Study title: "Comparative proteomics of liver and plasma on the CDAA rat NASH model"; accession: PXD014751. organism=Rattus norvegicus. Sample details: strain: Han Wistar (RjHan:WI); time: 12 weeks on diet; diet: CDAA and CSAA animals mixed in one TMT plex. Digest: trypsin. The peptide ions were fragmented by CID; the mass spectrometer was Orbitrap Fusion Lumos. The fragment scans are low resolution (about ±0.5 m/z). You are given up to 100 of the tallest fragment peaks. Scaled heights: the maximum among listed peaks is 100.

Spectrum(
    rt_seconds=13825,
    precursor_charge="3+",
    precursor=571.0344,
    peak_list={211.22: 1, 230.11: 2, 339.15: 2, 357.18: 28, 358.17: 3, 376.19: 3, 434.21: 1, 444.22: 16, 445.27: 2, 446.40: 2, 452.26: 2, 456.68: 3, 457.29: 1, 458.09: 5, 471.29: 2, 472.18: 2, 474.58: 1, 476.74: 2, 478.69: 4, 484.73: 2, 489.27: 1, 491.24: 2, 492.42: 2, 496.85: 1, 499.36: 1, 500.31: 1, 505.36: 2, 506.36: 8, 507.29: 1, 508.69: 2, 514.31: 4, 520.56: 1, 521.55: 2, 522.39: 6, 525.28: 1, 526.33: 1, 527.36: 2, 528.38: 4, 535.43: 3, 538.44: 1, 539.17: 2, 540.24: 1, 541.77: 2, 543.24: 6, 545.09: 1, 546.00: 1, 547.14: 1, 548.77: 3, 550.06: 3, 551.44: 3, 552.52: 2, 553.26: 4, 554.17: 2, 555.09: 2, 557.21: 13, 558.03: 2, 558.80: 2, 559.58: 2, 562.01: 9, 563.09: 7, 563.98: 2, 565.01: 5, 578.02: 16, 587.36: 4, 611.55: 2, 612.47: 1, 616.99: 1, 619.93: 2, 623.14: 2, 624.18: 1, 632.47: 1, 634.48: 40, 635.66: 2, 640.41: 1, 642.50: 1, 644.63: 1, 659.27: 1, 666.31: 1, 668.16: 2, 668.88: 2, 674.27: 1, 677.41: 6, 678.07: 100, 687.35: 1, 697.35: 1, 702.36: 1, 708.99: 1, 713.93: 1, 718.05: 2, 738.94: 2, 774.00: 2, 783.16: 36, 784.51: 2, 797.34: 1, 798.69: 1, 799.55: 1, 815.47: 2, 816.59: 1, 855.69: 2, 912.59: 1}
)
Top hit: [TMT6plex]-IMIPLK[TMT6plex]ISPLQ - 0.99
Elemental formula: C75[13C]8H145N15[15N]2O18S | Monoisotopic mass: 1710.0883 Da | Source protein: Nipsnap homolog 1 (Nipsnap1, A0A8I6ALY8) | Residues the ladder does not order: I1-I3, L5-K6, P9-L10
Fragment ions:
  339.15 y3-H2O
  357.18 y3
  358.17 y3 M+1
  444.22 y4
  445.27 y4 M+1
  514.31 y7++
  557.21 y5
  558.03 y5 M+1
  578.02 b6++
  587.36 b3
  634.48 b7++
  678.07 b8++
  783.16 b10++